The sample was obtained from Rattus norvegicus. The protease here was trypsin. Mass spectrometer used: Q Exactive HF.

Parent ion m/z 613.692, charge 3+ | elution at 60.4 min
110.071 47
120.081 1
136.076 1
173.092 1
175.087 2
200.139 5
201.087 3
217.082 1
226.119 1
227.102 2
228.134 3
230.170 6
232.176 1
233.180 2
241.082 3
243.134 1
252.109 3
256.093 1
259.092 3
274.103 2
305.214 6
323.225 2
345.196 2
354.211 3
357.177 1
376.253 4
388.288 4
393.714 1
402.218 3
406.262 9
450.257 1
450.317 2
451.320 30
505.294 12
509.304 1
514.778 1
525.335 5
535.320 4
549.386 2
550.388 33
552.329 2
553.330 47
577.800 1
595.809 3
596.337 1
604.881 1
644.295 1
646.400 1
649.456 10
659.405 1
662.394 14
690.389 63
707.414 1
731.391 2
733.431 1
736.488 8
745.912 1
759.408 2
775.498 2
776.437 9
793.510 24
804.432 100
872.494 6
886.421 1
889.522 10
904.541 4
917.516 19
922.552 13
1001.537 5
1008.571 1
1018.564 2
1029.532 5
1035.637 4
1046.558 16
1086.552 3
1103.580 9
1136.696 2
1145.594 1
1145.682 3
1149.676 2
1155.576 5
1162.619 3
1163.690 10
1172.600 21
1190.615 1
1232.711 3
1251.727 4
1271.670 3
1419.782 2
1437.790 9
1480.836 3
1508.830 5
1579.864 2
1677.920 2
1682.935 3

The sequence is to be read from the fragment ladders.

A precursor at m/z 613.692 with charge 3+ means a neutral mass of 1838.054 Da.

y ladder as read from the C-terminus, with water plus a proton (19.018) as the base:
y1 451.320: +432.302 = K(+304.21)
y2 550.388: +99.068 = V
y3 649.456: +99.068 = V
y4 736.488: +87.032 = S
y5 793.510: +57.022 = G
y6 922.552: +129.042 = E
y7 1035.637: +113.085 = L/I
y8 1149.676: +114.039 = N
From: last y ion; to: whole peptide (MH+); difference: 689.39 = a gap that this step does not resolve

Take a proton (1.007) as the start and read the b series from the N-terminus:
b1 406.262: +405.255 = T with the terminal +304.21
b2 553.330: +147.068 = F
b3 690.389: +137.059 = H
b4 804.432: +114.043 = N
b5 917.516: +113.084 = L/I
b6 1046.558: +129.042 = E
b7 1103.580: +57.022 = G
b8 1190.615: +87.035 = S
Remainder from the last b ion to MH+ minus water: 630.44 = a gap that this step does not resolve

The peptide in the match is [TMTpro]-TFHNLEGSVVK[TMTpro], at 1838.055 Da by calculation. Caveat: nothing in these steps tells L from I.

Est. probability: 99%
Fragment assignments: 110.071 (immonium H); 120.081 (immonium F); 200.139 (int. NL-CO); 228.134 (int. NL); 243.134 (int. LE); 252.109 (int. HN); 256.093 (int. EGS-H2O); 274.103 (int. EGS); 305.214 (whole tag); 357.177 (int. NLE); 393.714 (b4-H2O++); 406.262 (b1); 450.257 (b5-H2O++); 451.320 (y1); 514.778 (b6-H2O++); 525.335 (a2); 535.320 (b2-H2O); 550.388 (y2); 553.330 (b2); 595.809 (b8++); 649.456 (y3); 662.394 (a3); 690.389 (b3); 736.488 (y4); 775.498 (y5-H2O); 776.437 (a4); 793.510 (y5); 804.432 (b4); 889.522 (a5); 904.541 (y6-H2O); 917.516 (b5); 922.552 (y6); 1018.564 (a6); 1029.532 (b6-NH3); 1035.637 (y7); 1046.558 (b6); 1086.552 (b7-NH3); 1103.580 (b7); 1149.676 (y8); 1162.619 (a8); 1172.600 (b8-H2O); 1190.615 (b8); 1271.670 (b9-H2O)